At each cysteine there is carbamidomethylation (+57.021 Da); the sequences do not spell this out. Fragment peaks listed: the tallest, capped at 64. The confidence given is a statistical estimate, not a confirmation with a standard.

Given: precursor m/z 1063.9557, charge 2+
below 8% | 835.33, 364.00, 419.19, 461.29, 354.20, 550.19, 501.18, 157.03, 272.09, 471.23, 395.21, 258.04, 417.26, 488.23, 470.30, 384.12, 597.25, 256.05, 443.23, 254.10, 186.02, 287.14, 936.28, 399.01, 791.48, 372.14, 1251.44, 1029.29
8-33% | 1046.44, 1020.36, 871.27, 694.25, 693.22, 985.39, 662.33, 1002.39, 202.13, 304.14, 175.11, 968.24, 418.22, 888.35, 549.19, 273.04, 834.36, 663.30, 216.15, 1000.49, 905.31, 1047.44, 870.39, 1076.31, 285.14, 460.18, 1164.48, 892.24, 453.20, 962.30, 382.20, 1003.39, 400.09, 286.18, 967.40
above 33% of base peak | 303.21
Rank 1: SNASGASNTSSSNQGDIMDQR
Confidence: near certain, 99%
Modified residues: none
Calculated mass: 2125.8931 Da
Bonds covered: 12 of 20
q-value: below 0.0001
Neutral mass: 2125.897 Da
Order not fixed by the main ion series: S4-G5, S7-N13, G15-D16
Ion assignments: 157.03 -> y1-H2O | 175.11 -> y1 | 202.13 -> b2 | 256.05 -> b3-NH3 | 273.04 -> b3 | 285.14 -> y2-H2O | 303.21 -> y2 | 399.01 -> b5-H2O | 400.09 -> b5-NH3 | 417.26 -> b5 | 418.22 -> y3 | 419.19 -> y3 M+1 | 460.18 -> a6 | 470.30 -> b6-H2O | 471.23 -> b6-NH3 | 488.23 -> b6 | 549.19 -> y4 | 550.19 -> y4 M+1 | 662.33 -> y5 | 663.30 -> y5 M+1 | 834.36 -> y7 | 835.33 -> y7 M+1 | 962.30 -> y8 | 1020.36 -> y20^2

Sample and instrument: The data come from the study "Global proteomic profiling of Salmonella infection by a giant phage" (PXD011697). The material is from Salmonella phage SPN3US. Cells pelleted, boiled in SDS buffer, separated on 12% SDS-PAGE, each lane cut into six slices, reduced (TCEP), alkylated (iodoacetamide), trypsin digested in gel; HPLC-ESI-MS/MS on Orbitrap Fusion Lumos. Experimental condition: material: cells; medium: M9CA medium with glucose. The digest was prepared with trypsin. Measured on Orbitrap Fusion Lumos. Expect fragment mass errors of up to 0.5 m/z.